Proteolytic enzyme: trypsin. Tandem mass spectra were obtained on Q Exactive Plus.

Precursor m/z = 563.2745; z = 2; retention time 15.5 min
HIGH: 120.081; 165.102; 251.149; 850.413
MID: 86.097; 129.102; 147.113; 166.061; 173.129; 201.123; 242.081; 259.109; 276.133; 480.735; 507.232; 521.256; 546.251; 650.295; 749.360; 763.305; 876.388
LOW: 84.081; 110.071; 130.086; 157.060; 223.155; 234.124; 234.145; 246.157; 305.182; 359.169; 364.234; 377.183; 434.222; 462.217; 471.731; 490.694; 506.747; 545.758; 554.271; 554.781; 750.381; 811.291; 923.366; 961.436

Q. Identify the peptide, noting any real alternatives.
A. FQTVESEASK
Estimated confidence: secure, 99%

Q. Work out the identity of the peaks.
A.
mz,ion
84.081,immonium K-NH3
120.081,immonium F
129.102,y1-H2O
130.086,y1-NH3
147.113,y1
173.129,internal-TV-CO
201.123,internal-TV
234.145,y2
259.109,b2-NH3
276.133,b2
305.182,y3
359.169,b3-H2O
377.183,b3
434.222,y4
480.735,y9-H2O++
521.256,y5
554.271,precursor-H2O++
650.295,y6
749.360,y7
850.413,y8
961.436,b9-H2O